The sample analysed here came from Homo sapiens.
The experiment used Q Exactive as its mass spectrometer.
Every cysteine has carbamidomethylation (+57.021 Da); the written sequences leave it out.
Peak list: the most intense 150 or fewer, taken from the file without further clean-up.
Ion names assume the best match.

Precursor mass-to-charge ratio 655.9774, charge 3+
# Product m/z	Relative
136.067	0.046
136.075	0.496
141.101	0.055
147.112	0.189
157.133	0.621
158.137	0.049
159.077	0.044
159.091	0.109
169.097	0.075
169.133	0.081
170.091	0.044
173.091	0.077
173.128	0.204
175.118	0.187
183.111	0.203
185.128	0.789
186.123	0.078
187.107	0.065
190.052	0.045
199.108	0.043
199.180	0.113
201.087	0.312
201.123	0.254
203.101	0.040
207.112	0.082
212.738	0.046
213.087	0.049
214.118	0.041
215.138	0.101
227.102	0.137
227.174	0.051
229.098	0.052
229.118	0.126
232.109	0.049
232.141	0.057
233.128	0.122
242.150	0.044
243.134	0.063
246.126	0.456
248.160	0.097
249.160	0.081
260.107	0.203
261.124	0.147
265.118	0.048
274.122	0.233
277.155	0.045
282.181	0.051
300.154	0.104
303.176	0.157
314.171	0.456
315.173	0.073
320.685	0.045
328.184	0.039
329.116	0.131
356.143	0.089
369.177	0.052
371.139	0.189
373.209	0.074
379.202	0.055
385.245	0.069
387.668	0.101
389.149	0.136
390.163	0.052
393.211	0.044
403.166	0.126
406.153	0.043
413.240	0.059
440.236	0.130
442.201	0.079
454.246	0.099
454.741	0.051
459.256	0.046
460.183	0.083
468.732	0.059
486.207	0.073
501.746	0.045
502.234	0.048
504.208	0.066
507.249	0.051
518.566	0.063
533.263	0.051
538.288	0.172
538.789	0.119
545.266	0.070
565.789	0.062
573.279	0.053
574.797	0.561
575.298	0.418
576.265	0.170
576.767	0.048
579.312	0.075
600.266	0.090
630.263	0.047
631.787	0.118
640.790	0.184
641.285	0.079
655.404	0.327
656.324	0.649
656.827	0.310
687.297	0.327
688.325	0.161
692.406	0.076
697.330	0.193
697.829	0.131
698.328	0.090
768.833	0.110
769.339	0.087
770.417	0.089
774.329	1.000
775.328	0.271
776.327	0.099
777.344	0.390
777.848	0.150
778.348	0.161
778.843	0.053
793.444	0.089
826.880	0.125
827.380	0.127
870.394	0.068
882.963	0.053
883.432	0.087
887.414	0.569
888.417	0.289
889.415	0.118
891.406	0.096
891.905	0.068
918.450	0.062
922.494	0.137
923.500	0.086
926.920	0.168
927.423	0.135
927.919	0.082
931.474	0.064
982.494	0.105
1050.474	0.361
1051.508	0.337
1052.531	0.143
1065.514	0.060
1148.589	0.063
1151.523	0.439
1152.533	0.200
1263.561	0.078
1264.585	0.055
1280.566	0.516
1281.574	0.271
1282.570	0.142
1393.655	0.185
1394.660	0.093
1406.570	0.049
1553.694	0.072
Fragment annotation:
- y6, 774.329
- b2, 185.128
- a2, 157.133
- y7, 887.414
- y10, 1280.566
- imm(Y), 136.075
- internal-CI-28, 246.126
- b3, 314.171
- y9, 1151.523
- y12^2+, 777.344
- y8, 1050.474
- y5, 687.297
- internal-AE, 201.087
- y7 iso1, 888.417
- y10 iso1, 1281.574
- y6 iso1, 775.328
- internal-IS, 201.123
- internal-CI, 274.122
- internal-IS-28, 173.128
- internal-IS-18, 183.111
- internal-VC, 260.107
- y9 iso1, 1152.533
- y11^2+, 697.330
- internal-EVC-18, 371.139
- y1, 175.118
- y11, 1393.655
- y10^2+, 640.790
- y9^2+, 576.265
- y15^2+, 926.920
- y11-18^2+, 688.325
- y12^2+ iso2, 778.348
- y2, 303.176
- y12^2+ iso1, 777.848
- y10 iso2, 1282.570
- internal-EVC, 389.149
- y15^2+ iso1, 927.423
- y11^2+ iso1, 697.829
- y3, 440.236
- y13^2+ iso1, 827.380
- internal-EV, 229.118
- internal-CIE, 403.166
- y13^2+, 826.880
- y10-18^2+, 631.787
- y7 iso2, 889.415
- y12-17^2+, 768.833
- internal-AEV, 300.154
- y6^2+, 387.668
- internal-IE-28, 215.138
- y6 iso2, 776.327
- y14^2+, 891.406
- y11 iso1, 1394.660
- y11^2+ iso2, 698.328
- y4, 600.266
- y12-17^2+ iso1, 769.339
- internal-AEVC, 460.183
- y15^2+ iso2, 927.919
- internal-YI-28, 249.160
- y10^2+ iso1, 641.285
- internal-AE-28, 173.091
- b3 iso1, 315.173
- y12, 1553.694
- a4, 385.245
- y7-17, 870.394
- y14^2+ iso1, 891.905
- internal-CIET, 504.208
- internal-IE, 243.134
- b4, 413.240
- y12^2+ iso3, 778.843
- internal-IETY, 507.249
- a2 iso1, 158.137
- internal-VC-28, 232.109
- internal-EVCI, 502.234
- y9^2+ iso1, 576.767
- internal-TY, 265.118
- internal-YI, 277.155
Top hit: IAEVCIETYISSCHQR, probability 99%
Modified residues: only the fixed ones; Chemical formula: C82H132N24O28S2; Theoretical neutral mass: 1964.9084 Da; Stretches of unproven order: none